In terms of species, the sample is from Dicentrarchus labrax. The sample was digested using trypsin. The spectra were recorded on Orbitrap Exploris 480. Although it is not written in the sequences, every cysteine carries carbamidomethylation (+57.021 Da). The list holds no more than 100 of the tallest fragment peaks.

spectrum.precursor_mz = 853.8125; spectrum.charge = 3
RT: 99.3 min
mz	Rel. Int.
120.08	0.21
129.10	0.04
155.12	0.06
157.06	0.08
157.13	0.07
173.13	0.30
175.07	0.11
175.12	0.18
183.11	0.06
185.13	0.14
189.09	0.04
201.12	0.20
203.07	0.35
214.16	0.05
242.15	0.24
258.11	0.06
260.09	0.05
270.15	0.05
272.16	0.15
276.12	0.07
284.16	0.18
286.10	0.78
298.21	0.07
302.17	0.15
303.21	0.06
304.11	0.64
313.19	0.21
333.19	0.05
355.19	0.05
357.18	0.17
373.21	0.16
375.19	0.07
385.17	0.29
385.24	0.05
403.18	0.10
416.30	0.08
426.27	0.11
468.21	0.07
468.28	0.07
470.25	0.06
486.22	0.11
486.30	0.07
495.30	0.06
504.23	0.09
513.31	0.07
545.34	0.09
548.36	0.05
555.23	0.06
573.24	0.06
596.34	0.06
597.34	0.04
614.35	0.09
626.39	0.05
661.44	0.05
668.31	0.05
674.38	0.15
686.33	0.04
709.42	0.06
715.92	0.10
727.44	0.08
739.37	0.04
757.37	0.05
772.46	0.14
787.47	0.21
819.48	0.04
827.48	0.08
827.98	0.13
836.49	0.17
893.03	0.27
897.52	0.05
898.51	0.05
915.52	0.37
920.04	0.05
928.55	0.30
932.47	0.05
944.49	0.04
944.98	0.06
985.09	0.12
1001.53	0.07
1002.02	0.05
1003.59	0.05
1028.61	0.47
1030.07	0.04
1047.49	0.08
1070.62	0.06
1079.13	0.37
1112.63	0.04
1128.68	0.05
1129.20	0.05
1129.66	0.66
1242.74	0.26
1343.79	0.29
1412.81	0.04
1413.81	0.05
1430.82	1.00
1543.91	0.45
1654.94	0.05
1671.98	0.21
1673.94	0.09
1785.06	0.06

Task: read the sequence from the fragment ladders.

The neutral mass of the precursor (m/z 853.8125, 3+) is 2558.416 Da.

Series: y; read from: C-terminus; start: water plus a proton (19.018):
y1 175.12: +156.10 = R
y2 303.21: +128.09 = K
y3 416.30: +113.09 = L/I
y4 545.34: +129.04 = E
y5 674.38: +129.04 = E
y6 787.47: +113.09 = L/I
y7 915.52: +128.05 = Q
y8 1028.61: +113.09 = L/I
y9 1129.66: +101.05 = T
y10 1242.74: +113.08 = L/I
y11 1343.79: +101.05 = T
y12 1430.82: +87.03 = S
y13 1543.91: +113.09 = L/I
y14 1671.98: +128.07 = Q
y15 1785.06: +113.08 = L/I
Difference between MH+ and the last y ion: 774.36 = a gap, not read here

b series, reading in from the N-terminus, initial value a proton (1.007):
b2 203.07: +202.06 = a gap, perhaps A + M, or D + S
b3 304.11: +101.04 = T
b4 403.18: +99.07 = V
b5 504.23: +101.05 = T

b 504.23 plus y 1785.06 differs from the neutral mass plus two protons by 271.14 = a gap, perhaps D + R

Sequence with mass gaps: [gap 202.06]TVT[gap 271.14]LQLSTLTLQLEELKR. Leu and Ile weigh the same, so both are written L.

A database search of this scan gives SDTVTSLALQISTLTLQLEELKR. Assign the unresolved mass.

202.06 Da is SD, whose residues add up to 202.059.
271.14 Da is SLA, whose residues add up to 271.153.
Its calculated mass is 2558.417 Da, and the precursor gives 2558.416.

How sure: very high, 99%
Peak labels: int(LA-CO) = 157.13, int(TV-CO) = 173.13, a2 = 175.07, y1 = 175.12, int(TV-H2O) = 183.11, int(LA) = 185.13, int(TS) = 189.09, int(TV) = 201.12, b2 = 203.07, int(LQ-CO) = 214.16, int(LQ) = 242.15, int(SLA) = 272.16, a3 = 276.12, int(TVT-H2O) = 284.16, b3-H2O = 286.10, int(LAL) = 298.21, int(TVT) = 302.17, y2 = 303.21, b3 = 304.11, int(ALQ) = 313.19, int(TSLA) = 373.21, a4 = 375.19, b4-H2O = 385.17, int(SLAL) = 385.24, b4 = 403.18, y3 = 416.30, int(LALQ) = 426.27, b5-H2O = 486.22, b5 = 504.23, y4 = 545.34, y5 = 674.38, y12^2+ = 715.92, b8-H2O = 757.37, y13^2+ = 772.46, y6 = 787.47, y14-H2O^2+ = 827.48, y14-NH3^2+ = 827.98, y14^2+ = 836.49, y15^2+ = 893.03, y7-H2O = 897.52, y7-H2O isotope = 898.51, y7 = 915.52, y16-NH3^2+ = 920.04, y16^2+ = 928.55, y17^2+ = 985.09, y8 = 1028.61, y19-NH3^2+ = 1070.62, y19^2+ = 1079.13, y9-NH3 = 1112.63, y9 = 1129.66, y10 = 1242.74, y11 = 1343.79, y12-H2O = 1412.81, y12-H2O isotope = 1413.81, y12 = 1430.82, y13 = 1543.91, y14-NH3 = 1654.94, y14 = 1671.98, y15 = 1785.06